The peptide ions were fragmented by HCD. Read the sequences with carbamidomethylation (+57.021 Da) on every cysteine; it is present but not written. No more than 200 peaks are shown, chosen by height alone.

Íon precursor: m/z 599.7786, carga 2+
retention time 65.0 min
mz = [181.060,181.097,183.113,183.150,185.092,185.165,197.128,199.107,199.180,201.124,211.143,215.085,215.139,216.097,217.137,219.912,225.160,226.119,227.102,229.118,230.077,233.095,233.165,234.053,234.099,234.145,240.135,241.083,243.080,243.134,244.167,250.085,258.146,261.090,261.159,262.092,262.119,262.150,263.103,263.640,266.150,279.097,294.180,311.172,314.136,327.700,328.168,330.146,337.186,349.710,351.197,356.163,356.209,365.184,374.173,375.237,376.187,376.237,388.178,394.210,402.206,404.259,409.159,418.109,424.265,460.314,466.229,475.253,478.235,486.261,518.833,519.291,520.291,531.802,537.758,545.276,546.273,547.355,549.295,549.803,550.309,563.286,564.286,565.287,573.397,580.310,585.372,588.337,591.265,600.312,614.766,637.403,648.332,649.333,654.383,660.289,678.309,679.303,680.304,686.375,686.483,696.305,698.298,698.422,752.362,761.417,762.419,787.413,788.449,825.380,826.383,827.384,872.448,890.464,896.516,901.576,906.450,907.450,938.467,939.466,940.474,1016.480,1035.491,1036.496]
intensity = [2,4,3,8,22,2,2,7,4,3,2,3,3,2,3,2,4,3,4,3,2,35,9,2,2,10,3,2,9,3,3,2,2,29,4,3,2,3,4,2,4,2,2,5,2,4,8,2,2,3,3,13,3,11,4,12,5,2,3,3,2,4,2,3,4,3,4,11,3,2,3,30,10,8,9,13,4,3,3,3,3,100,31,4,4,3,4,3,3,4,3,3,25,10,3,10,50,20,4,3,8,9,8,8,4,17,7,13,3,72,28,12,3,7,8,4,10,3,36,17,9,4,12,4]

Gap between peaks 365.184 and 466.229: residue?
The spacing comes out at 101.045. That corresponds to threonine (T), residue mass 101.048.

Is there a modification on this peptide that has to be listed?
None to report.

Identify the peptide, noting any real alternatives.
EMIFDPTMSK
Conf.: secure, 99%

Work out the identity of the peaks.
y2 = 234.145, y3 = 365.184, y4 = 466.229, y5 = 563.286, y6 = 678.309, y7 = 825.380, y8 = 938.467, b2 = 261.090, b3 = 374.173, y5-H2O = 545.276, b2-H2O = 243.080, b3-H2O = 356.163, a2 = 233.095, prec-NH3²⁺ = 591.265, int. PT-H2O = 181.097, int. PT = 199.107, int. IF-CO = 233.165, int. IF = 261.159, int. FD = 263.103, int. DPT = 314.136, int. PTM = 330.146, int. IFD = 376.187, a2+i = 234.099, b2+i = 262.092, y5+i = 564.286, y5+2i = 565.287, y7+i = 826.383, y7+2i = 827.384, y8+i = 939.466, y8+2i = 940.474